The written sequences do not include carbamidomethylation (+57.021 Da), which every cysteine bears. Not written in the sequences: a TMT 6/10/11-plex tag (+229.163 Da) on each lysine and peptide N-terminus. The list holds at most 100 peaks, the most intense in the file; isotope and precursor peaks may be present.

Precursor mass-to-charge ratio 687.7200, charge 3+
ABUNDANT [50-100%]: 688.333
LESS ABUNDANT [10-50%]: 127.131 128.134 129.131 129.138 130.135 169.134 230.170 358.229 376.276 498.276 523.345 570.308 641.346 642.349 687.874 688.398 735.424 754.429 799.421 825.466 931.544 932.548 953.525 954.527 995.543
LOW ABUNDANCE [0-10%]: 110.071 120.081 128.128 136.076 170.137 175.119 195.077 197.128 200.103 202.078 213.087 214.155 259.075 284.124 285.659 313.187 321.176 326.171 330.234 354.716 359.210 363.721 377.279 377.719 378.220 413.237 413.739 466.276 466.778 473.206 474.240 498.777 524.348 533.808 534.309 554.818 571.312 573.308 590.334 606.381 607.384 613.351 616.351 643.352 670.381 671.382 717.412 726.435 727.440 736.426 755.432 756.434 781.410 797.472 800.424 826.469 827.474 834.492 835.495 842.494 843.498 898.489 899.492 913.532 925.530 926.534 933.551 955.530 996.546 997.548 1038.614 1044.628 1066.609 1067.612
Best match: QPDAIAQLPVEM[+15.9949]FK
Probability: 0.99
Next best: none found
Mods: oxidation on M12; Monoisotopic mass: 2060.1382 Da; Cleavages seen: 12 of 13; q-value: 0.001; Protein: Peptidyl-prolyl cis-trans isomerase (EU348_13940, A0A411DPC2); Position in protein: 76-89; Observed mass: 2060.138 Da
Labelled peaks: 641.35 (b4), 754.43 (b5), 931.54 (y6-CH4SO), 953.53 (b7), 825.47 (b6), 169.13 (internal-PV-CO), 129.13 (tag reporter), 995.54 (y6), 129.14 (tag reporter), 523.35 (y2), 376.28 (y1), 932.55 (y6-CH4SO M+1), 130.14 (tag reporter), 735.42 (y4-CH4SO), 954.53 (b7 M+1), 358.23 (b1), 570.31 (b3), 127.13 (tag reporter), 230.17 (cleaved tag), 128.13 (tag reporter), 642.35 (b4 M+1), 498.28 (y6 2+), 799.42 (y4), 128.13 (tag reporter), 200.10 (internal-AQ), 755.43 (b5 M+1), 606.38 (y3-CH4SO), 197.13 (internal-PV), 996.55 (y6 M+1), 826.47 (b6 M+1), 1066.61 (b8), 670.38 (y3), 326.17 (internal-PVE), 498.78 (y6 2+ M+1), 736.43 (y4-CH4SO M+1), 925.53 (a7), 834.49 (y5-CH4SO), 726.44 (a5), 1067.61 (b8 M+1), 524.35 (y2 M+1), 800.42 (y4 M+1), 120.08 (imm. F), 898.49 (y5), 466.28 (y6-CH4SO 2+), 607.38 (y3-CH4SO M+1), 571.31 (b3 M+1), 955.53 (b7 M+2), 671.38 (y3 M+1), 933.55 (y6-CH4SO M+2), 377.28 (y1 M+1), 835.50 (y5-CH4SO M+1), 473.21 (internal-PVEM[+15.9949]), 997.55 (y6 M+2), 926.53 (a7 M+1), 899.49 (y5 M+1), 781.41 (y4-H2O), 330.23 (a1), 466.78 (y6-CH4SO 2+ M+1), 313.19 (internal-IAQ), 284.12 (internal-PDA), 756.43 (b5 M+2), 213.09 (internal-PD), 643.35 (b4 M+2), 1044.63 (y7-CH4SO), 727.44 (a5 M+1), 613.35 (a4), 1038.61 (a8), 827.47 (b6 M+2), 170.14 (internal-PV-CO M+1), 797.47 (a6), 554.82 (y7 2+)

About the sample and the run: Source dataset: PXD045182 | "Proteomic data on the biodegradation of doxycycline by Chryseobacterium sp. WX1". In terms of species, the sample is from Chryseobacterium sp. P567. Recorded for this sample: strain: WX1; material: cells; time: 24 h; medium: doxycycline degradation medium. Digestion protease: trypsin. Spectra were acquired by HCD fragmentation; the instrument was Orbitrap Exploris 480.